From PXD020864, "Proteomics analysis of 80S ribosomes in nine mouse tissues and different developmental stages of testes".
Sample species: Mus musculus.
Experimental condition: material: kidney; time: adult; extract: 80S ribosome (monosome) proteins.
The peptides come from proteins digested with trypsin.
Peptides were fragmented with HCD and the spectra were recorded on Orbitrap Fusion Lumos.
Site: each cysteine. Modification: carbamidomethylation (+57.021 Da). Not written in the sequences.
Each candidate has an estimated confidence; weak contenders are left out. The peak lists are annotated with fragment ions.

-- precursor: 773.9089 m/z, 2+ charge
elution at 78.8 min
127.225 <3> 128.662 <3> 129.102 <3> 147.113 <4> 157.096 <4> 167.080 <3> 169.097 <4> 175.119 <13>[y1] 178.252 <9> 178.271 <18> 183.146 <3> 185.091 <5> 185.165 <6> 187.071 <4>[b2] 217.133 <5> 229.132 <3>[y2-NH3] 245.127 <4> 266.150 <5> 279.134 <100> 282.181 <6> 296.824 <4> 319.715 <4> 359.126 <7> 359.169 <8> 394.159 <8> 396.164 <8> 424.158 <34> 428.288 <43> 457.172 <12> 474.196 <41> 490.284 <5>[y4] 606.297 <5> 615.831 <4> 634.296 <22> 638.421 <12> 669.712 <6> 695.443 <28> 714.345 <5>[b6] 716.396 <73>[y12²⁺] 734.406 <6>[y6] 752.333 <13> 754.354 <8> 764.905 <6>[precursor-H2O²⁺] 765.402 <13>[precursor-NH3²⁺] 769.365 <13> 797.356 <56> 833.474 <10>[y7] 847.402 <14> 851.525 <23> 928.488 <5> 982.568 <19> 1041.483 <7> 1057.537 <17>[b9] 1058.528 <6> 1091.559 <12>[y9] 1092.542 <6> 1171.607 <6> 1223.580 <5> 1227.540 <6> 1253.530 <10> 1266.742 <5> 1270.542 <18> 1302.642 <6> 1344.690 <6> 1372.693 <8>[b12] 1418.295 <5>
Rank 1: DALREEVLMLMAR, probability 0.99
PTMs: none
Precursor mass error: +1.6 ppm
Matched intensity: 21%
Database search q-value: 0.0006
From protein: Small ribosomal subunit protein mS39 (Ptcd3, Q14C51)
Precursor neutral mass: 1545.803 Da
Residues whose order the peaks leave open: L3-R4, L8-M9, L10-A12
Probable co-eluting peptide: IVSWSQAGVEPSVMGVGPIPAIK (3+), giving y1 147.113, y4 428.288, y6 638.421, y7 695.443, b9 928.488